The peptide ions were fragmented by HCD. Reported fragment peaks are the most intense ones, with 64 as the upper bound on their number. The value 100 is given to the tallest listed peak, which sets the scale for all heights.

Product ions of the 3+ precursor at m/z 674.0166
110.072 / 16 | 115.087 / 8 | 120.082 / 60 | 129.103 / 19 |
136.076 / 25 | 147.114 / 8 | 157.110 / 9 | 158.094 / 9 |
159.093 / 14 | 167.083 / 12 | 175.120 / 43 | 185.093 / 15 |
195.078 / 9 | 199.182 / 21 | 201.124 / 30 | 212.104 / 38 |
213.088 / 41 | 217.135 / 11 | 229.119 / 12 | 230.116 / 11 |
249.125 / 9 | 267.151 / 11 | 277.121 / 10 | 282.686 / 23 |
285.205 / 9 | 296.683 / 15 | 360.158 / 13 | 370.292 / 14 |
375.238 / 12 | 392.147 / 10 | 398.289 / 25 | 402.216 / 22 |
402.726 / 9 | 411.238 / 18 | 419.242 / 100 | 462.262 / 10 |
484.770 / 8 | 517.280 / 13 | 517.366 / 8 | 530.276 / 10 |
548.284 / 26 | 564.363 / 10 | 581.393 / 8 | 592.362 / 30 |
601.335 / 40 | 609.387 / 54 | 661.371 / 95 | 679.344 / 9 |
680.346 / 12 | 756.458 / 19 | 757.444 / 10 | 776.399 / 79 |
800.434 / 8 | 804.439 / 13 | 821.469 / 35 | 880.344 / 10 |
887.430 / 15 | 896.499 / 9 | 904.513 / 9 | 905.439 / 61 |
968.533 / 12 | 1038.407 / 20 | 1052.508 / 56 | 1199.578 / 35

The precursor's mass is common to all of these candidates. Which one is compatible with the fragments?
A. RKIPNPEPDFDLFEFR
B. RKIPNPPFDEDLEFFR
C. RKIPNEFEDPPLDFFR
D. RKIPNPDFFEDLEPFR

The answer is RKIPNPDFFEDLEPFR, option D.

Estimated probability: 99%
Fragment annotation:
  175.120 y1
  419.242 y3
  548.284 y4
  661.371 y5
  776.399 y6
  905.439 y7
  1052.508 y8
  1199.578 y9
  285.205 b2
  398.289 b3
  609.387 b5
  821.469 b7
  411.238 b7^2+
  968.533 b8
  484.770 b8^2+
  680.346 b11^2+
  157.110 y1-18
  158.094 y1-17
  402.216 y3-17
  530.276 y4-18
  887.430 y7-18
  592.362 b5-17
  296.683 b5-17^2+
  804.439 b7-17
  402.726 b7-17^2+
  370.292 a3
  581.393 a5
  185.093 internal-PD-28
  201.124 internal-DL-28
  212.104 internal-PN
  213.088 internal-PD
  229.119 internal-DL
  249.125 internal-FE-28
  277.121 internal-FE
  360.158 internal-PDF
  392.147 internal-FED
  120.082 F immonium